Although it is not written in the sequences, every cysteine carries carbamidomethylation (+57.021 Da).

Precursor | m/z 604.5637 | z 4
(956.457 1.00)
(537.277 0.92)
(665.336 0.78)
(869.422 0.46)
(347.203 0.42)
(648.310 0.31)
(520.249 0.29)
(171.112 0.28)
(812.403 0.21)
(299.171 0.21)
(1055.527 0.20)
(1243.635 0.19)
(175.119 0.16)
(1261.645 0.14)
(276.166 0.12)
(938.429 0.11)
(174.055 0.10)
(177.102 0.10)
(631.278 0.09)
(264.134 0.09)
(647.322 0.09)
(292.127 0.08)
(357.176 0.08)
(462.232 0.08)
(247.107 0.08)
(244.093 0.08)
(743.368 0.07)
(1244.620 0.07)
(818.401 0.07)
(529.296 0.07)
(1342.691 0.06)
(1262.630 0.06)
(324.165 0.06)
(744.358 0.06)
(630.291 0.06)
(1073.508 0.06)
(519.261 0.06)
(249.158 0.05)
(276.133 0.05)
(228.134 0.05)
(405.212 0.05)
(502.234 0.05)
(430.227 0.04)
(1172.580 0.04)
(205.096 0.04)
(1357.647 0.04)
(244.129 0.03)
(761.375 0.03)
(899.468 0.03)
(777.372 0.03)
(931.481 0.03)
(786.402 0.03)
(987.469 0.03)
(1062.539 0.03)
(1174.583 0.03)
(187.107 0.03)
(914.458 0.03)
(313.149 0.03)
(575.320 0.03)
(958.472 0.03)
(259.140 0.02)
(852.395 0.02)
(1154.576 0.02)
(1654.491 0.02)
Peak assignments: {"956.457": "y8", "537.277": "y4", "665.336": "y5", "869.422": "y7", "347.203": "y3", "648.310": "y5-NH3", "520.249": "y4-NH3", "171.112": "b2", "812.403": "y6", "299.171": "b3", "1055.527": "y9", "1243.635": "b11-H2O", "175.119": "y1", "1261.645": "b11", "276.166": "y2", "177.102": "int(GF-CO)", "264.134": "int(QY-CO)", "647.322": "y5-H2O", "292.127": "int(QY)", "357.176": "int(LNE)", "462.232": "b4", "244.093": "int(NE)", "1244.620": "b11-NH3", "818.401": "b7", "1342.691": "b12-H2O", "324.165": "y5-H2O++", "519.261": "y4-H2O", "276.133": "int(FQ)", "228.134": "int(VQ)", "405.212": "int(QYL)", "430.227": "int(KDSV)", "205.096": "int(GF)", "244.129": "int(KD)", "931.481": "b8", "187.107": "int(SV)", "914.458": "b8-NH3", "575.320": "b5", "259.140": "y2-NH3", "852.395": "y7-NH3"}
Proposed peptide: AVQYLNEIKDSVVSGFQW(+3.99)ATR, probable
PTMs: oxidation to kynurenine on W18
Monoisotopic mass: 2414.2230 Da
Explained intensity: 85%
Cleavages seen: 16 of 20
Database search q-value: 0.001
Measured neutral mass: 2414.226 Da
Stretches of unproven order: A1-V2, N6-E7, K9-S11

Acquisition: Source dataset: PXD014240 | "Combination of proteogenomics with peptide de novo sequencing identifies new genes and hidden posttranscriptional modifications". Species: Sordaria macrospora. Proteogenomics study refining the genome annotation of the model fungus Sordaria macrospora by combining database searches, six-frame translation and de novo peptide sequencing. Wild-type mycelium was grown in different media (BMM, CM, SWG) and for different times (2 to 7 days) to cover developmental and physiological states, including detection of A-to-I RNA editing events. Mycelium ground in liquid nitrogen, buffer extraction, ethanol precipitation, trypsin or GluC digestion; fractionated peptides on Ultimate 3000 nanoLC with Q Exactive HF, or unfractionated on Orbitrap Fusion Lumos for label-free quantification and PRM; PEAKS searches. Conditions of this sample: strain: R19027 (wild type); genotype: wild type; genome: PRJNA391581; material: mycelium; time: 7 days; medium: BMM liquid medium; method: trypsin digestion, pH 8. Digestion protease: trypsin.